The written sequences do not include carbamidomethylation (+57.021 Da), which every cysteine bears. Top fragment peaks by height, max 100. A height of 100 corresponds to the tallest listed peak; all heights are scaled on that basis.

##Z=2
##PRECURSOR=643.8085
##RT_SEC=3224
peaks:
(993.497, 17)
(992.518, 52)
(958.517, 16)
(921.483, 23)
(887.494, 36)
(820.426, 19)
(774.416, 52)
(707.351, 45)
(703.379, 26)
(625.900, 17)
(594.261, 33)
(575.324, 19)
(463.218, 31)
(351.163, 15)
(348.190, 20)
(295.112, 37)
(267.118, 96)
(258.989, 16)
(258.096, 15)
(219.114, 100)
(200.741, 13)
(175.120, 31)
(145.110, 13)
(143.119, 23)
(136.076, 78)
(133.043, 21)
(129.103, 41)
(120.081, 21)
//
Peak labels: 129.10: y1-H2O; 136.08: immonium Y; 267.12: a2; 295.11: b2; 348.19: y3; 463.22: y4; 594.26: y5; 707.35: y6; 820.43: y7; 921.48: y8; 992.52: y9
ID: YMATILMDSNK
Probability: 0.99
Modifications: none
Elemental formula: C55H91N13O18S2
Theoretical neutral mass: 1285.6046 Da
Matched intensity: 51%
Bond coverage: 7 of 10
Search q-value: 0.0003

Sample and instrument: The sample originates from Arabidopsis thaliana. Cleavage enzyme: trypsin. MS/MS on Orbitrap Exploris 480, fragmentation by HCD.